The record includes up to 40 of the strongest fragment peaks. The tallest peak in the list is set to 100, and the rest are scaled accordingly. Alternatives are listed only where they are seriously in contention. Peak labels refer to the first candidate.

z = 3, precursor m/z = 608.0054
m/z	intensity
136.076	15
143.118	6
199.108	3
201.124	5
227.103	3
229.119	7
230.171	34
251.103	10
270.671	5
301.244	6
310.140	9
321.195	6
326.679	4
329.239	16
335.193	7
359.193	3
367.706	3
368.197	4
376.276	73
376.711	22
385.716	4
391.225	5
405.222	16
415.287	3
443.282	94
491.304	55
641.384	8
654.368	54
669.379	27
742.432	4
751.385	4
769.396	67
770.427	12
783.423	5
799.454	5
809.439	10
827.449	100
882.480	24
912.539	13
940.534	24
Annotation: y1 = 376.276; y2 = 491.304; y3 = 654.368; y4 = 769.396; y5 = 882.480; b1 = 329.239; b2 = 443.282; b4 = 669.379; b5 = 770.427; b6 = 827.449; b7 = 940.534; y4-18 = 751.385; b6-18 = 809.439; a1 = 301.244; a2 = 415.287; a4 = 641.384; a5 = 742.432; a6 = 799.454; a7 = 912.539; internal-PE-28 = 199.108; internal-ID-28 = 201.124; internal-PE = 227.103; internal-ID = 229.119; immonium Y = 136.076; whole tag = 230.171
Best match: (tmt)-VNPETGIIDYDK(tmt)
Est. probability: 0.99
Monoisotopic mass: 1820.9926 Da | Share of listed intensity explained: 86% | Protein match: Serine hydroxymethyltransferase (Shmt, Q9W457)

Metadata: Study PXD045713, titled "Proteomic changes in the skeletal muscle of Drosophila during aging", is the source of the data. The sample comes from Drosophila melanogaster. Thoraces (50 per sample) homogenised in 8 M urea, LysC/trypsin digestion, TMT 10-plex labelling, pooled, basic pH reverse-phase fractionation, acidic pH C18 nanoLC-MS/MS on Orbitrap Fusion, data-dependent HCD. Experimental condition: run type: fraction series; strain: w1118; material: thorax (skeletal muscle), male; mixed conditions: age 1 week and 8 weeks; fraction: 12. The peptides come from proteins digested with trypsin. Instrument = Orbitrap Fusion; fragmentation = HCD.